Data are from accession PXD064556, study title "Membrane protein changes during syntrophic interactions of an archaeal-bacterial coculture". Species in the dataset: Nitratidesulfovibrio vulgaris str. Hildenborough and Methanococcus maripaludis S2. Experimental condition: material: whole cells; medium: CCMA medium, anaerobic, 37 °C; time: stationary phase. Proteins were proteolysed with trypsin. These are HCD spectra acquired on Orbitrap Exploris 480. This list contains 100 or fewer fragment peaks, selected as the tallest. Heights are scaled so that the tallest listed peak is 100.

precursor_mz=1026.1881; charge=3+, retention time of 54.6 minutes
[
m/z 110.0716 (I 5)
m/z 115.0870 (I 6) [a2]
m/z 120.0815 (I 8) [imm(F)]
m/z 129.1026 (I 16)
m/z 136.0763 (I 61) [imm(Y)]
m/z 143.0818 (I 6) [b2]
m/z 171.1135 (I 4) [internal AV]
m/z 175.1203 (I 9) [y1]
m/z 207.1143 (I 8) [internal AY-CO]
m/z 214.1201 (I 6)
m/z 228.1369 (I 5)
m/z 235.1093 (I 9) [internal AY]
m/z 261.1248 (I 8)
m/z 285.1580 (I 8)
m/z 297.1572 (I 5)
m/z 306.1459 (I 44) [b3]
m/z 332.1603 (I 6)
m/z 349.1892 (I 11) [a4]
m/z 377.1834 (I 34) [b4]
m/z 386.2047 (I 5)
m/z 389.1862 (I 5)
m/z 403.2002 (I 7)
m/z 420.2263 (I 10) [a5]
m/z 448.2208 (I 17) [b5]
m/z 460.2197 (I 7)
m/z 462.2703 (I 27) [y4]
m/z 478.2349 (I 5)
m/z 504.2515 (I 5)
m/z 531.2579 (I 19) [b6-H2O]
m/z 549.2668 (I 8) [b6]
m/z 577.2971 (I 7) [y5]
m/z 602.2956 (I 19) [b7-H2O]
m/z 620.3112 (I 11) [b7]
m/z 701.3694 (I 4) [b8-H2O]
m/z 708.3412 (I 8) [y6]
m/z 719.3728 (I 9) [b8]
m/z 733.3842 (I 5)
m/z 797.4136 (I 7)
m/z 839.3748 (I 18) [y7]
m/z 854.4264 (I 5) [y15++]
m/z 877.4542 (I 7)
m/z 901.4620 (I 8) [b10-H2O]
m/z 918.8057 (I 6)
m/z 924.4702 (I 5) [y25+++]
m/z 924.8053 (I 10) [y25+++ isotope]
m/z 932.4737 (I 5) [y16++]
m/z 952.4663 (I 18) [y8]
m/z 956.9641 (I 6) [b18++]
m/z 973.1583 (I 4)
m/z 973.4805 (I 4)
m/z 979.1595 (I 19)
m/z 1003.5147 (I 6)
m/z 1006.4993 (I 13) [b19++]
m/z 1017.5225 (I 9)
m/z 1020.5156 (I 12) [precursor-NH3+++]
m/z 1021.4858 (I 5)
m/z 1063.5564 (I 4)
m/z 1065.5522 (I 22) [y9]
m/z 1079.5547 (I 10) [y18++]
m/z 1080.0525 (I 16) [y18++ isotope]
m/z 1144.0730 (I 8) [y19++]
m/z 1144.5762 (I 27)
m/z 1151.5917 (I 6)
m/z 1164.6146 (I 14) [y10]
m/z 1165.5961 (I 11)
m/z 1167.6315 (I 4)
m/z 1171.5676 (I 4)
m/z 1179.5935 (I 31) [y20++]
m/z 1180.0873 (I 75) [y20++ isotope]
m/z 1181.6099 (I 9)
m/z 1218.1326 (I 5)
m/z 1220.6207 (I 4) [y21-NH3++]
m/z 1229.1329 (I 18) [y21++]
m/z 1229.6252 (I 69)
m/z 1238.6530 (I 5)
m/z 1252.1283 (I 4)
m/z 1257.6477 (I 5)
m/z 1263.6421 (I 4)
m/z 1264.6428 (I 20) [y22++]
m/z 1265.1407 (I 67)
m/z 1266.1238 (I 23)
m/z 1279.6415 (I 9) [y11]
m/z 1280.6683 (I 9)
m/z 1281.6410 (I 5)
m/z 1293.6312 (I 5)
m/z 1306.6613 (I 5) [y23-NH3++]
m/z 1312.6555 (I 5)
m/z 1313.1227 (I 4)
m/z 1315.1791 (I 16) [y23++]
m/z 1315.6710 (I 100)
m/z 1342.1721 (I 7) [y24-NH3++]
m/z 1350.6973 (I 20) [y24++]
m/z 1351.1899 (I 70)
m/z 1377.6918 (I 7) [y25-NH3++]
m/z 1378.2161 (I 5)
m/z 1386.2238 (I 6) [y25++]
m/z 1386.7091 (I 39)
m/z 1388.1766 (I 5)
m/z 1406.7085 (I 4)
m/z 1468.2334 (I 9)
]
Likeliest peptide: AAYAATAVAEFFRDQGKDVLLMMDSVTR
Conf.: 0.99
Lower-ranked matches: none in contention
Formula: C135H214N36O42S2 | Calculated monoisotopic mass: 3075.5158 Da | Bonds covered: 20 of 27 | Protein: Flagellum-specific ATP synthase FliI (fliI, Q72FA4) | Position in protein: 233-260 | Protein's organism: Nitratidesulfovibrio vulgaris | Observed mass: 3075.542 Da